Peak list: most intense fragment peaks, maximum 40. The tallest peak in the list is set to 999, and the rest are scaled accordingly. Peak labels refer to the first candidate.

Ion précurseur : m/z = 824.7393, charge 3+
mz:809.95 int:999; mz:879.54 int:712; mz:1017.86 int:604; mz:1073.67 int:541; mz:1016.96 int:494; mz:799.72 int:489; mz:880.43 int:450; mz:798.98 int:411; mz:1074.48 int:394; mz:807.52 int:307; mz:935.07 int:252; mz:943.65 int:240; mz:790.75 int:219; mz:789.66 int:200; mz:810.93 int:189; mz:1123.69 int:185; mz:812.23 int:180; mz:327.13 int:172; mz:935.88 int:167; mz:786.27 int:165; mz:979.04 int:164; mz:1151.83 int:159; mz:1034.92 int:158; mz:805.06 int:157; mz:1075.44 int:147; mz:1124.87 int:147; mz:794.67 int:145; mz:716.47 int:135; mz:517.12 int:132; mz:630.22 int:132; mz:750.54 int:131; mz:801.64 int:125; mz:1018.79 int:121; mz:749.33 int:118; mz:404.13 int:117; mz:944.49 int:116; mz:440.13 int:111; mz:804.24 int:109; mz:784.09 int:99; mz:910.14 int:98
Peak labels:
- 879.54: y17^2
- 1073.67: y20^2
- 1016.96: y19^2
- 943.65: y18^2
- 812.23: b7
- 327.13: b3
- 1151.83: y22^2
- 1034.92: b20^2
- 749.33: y21^3
- 404.13: y3
- 440.13: b4
Interpretation: [+57.0215]-LGVLFQPDSFVHGNSGAGNNWAK
Confidence in the match: 0.40

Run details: Peptides were generated by digestion with trypsin. Ions fragmented via CID. Expect fragment mass errors of up to 0.5 m/z.